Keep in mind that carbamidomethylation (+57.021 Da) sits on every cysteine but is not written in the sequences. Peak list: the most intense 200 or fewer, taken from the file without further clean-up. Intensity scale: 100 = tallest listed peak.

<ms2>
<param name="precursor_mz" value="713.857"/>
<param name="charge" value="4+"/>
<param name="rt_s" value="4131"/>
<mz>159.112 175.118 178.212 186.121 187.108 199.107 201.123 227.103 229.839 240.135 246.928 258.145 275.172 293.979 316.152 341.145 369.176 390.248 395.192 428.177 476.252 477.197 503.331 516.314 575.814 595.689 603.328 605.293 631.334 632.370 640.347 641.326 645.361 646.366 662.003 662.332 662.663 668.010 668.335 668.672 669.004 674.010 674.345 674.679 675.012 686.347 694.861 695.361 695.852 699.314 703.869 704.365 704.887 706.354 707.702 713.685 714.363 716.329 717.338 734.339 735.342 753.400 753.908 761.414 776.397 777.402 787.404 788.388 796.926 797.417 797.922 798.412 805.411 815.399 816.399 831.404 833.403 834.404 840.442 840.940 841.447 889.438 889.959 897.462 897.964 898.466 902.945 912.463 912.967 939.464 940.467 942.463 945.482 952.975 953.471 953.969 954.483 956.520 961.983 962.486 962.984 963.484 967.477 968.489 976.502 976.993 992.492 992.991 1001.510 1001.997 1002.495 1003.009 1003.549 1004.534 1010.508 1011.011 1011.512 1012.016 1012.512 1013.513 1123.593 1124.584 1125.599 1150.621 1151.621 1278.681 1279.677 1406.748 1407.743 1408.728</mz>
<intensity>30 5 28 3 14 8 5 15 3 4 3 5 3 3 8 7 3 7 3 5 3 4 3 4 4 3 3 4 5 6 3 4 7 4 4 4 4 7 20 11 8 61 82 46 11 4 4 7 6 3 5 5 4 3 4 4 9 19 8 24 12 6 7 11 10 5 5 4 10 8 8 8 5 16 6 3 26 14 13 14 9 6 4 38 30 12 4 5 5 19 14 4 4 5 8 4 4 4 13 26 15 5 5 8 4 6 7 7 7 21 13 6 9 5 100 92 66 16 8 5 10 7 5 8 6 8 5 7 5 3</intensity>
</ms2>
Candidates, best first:
1) EKEEFAVPENSSVQQFK[GG]EEISKR (very strong, 99%)
Formula: C123H194N34O44
Intensity explained: 73%
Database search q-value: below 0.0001
Protein match: Ubiquilin-1 (UBQLN1, Q9UMX0)
Species: Homo sapiens
Order not shown by the fragments: E1-K2, E3-A6, S21-K22
Matched peaks: [(1010.508, "y(16)(2+)"), (1011.011, "y(16)(2+) isotope"), (674.345, "y(16)(3+) isotope"), (1011.512, "y(16)(2+) 2nd isotope"), (674.010, "y(16)(3+)"), (674.679, "y(16)(3+) 2nd isotope"), (897.462, "y(14)(2+)"), (897.964, "y(14)(2+) isotope"), (159.112, "SV-28 internal"), (962.486, "y(15)(2+) isotope"), (833.403, "b(7)"), (734.339, "b(6)"), (1001.997, "y(16)-17(2+)"), (716.329, "b(6)-18"), (1012.016, "y(16)(2+) 3rd isotope"), (815.399, "b(7)-18"), (962.984, "y(15)(2+) 2nd isotope"), (227.103, "PE internal"), (840.940, "y(13)(2+) isotope"), (834.404, "b(7) isotope"), (187.108, "SV internal"), (1002.495, "y(16)-17(2+) isotope"), (961.983, "y(15)(2+)"), (840.442, "y(13)(2+)"), (898.466, "y(14)(2+) 2nd isotope"), (735.342, "b(6) isotope"), (761.414, "y(6)"), (675.012, "y(16)(3+) 3rd isotope"), (796.926, "y(12)(2+)"), (1003.549, "y(7)"), (841.447, "y(13)(2+) 2nd isotope"), (1150.621, "y(8)"), (717.338, "b(6)-18 isotope"), (1278.681, "y(9)"), (953.471, "y(15)-17(2+)"), (199.107, "PE-28 internal"), (1406.748, "y(10)"), (390.248, "y(3)"), (1001.510, "y(16)-18(2+)"), (341.145, "PEN internal"), (695.361, "y(10)-17(2+)"), (753.908, "y(11)(2+) isotope"), (1151.621, "y(8) isotope"), (816.399, "b(7)-18 isotope"), (632.370, "y(5)"), (753.400, "y(11)(2+)"), (703.869, "y(10)(2+)"), (963.484, "y(15)(2+) 3rd isotope"), (258.145, "b(2)"), (952.975, "y(15)-18(2+)"), (201.123, "IS internal"), (805.411, "a(7)"), (631.334, "y(9)-17(2+)"), (1407.743, "y(10) isotope"), (1279.677, "y(9) isotope"), (428.177, "PENS internal"), (175.118, "y(1)"), (704.365, "y(10)(2+) isotope"), (953.969, "y(15)-17(2+) isotope"), (240.135, "b(2)-18"), (694.861, "y(10)-18(2+)"), (477.197, "EEFA internal"), (575.814, "y(8)(2+)"), (369.176, "b(3)-18"), (503.331, "y(4)")]

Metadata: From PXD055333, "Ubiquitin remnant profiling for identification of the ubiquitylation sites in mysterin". The sample originates from Homo sapiens. Experimental condition: strain: HEK293T; material: cells; genotype: mysterin wild type overexpression; extract: K-ε-GG ubiquitin remnant peptide enrichment. Digestion was done with trypsin. Tandem mass spectra were obtained on Orbitrap Fusion Lumos by means of HCD fragmentation.